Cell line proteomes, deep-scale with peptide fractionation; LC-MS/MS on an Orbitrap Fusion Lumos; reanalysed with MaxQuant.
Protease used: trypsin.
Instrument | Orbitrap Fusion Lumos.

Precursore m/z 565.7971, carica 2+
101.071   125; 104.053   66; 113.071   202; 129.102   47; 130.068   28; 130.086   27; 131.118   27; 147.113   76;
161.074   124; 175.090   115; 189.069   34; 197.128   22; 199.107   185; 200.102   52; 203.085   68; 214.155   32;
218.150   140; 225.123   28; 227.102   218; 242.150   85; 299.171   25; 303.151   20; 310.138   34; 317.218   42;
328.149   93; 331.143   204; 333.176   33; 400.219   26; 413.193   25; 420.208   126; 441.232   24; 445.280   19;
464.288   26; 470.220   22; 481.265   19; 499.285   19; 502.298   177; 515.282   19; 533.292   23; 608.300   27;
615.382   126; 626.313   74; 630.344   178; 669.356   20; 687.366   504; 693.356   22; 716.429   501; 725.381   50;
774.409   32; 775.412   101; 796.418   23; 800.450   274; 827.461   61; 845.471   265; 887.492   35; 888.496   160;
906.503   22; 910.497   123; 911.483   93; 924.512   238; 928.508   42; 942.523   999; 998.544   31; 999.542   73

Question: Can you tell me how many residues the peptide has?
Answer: Residues: 11.

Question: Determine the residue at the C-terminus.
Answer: Lysine, K.

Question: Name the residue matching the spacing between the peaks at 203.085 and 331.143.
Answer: For a gap of 128.058, the match is glutamine (Q), with residue mass 128.059.

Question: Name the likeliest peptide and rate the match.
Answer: MAQLGPISDAK
Est. probability: 0.99

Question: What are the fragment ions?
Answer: immonium Q 101.071 | immonium M 104.053 | y1-H2O 129.102 | y1-NH3 130.086 | y1 147.113 | a2 175.090 | b2 203.085 | y2 218.150 | int(QLG) 299.171 | a3 303.151 | b3 331.143 | y3 333.176 | y4 420.208 | y5-H2O 515.282 | y5 533.292 | y6 630.344 | y7-H2O 669.356 | y7 687.366 | y8 800.450 | y9-H2O 910.497 | y9-NH3 911.483 | y9 928.508 | y10 999.542

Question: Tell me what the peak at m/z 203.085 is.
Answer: What appears at m/z 203.085 is b2, namely the first 2 residues (MA), charge 1+.